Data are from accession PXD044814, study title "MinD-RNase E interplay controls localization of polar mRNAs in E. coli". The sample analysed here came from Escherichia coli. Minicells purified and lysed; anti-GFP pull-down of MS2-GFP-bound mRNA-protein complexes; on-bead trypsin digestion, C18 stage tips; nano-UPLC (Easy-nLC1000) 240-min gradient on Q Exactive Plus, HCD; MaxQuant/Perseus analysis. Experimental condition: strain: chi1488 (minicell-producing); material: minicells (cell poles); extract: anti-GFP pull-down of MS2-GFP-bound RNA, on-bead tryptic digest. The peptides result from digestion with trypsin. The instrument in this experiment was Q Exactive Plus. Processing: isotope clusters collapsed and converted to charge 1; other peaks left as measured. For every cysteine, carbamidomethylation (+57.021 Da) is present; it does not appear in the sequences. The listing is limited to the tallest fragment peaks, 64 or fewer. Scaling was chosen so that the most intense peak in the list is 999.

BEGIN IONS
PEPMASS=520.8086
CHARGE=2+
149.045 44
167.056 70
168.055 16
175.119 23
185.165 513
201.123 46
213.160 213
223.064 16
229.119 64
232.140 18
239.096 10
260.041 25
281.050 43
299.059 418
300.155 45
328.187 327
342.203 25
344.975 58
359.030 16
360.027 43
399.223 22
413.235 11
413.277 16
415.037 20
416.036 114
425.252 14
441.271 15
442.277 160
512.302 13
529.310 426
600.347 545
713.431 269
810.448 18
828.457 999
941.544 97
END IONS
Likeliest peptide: VLDLASPIGR, very strong
Elemental formula: C46H81N13O14; Calculated mass: 1039.6026 Da; Share of listed intensity explained: 80%; Backbone bonds with an ion: 8 of 9; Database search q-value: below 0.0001; Taxon: Escherichia coli; Measured neutral mass: 1039.603 Da; Residues whose order the peaks leave open: P7-I8
Fragment assignments:
ion	m/z
y1	175.12
a2	185.17
LD-CO internal	201.12
b2	213.16
LD internal	229.12
y2	232.14
DLA internal	300.16
b3	328.19
LDL internal	342.20
a4	413.28
y4-NH3	425.25
b4	441.27
y4	442.28
y5	529.31
y6	600.35
y7	713.43
y8-H2O	810.45
y8	828.46
y9	941.54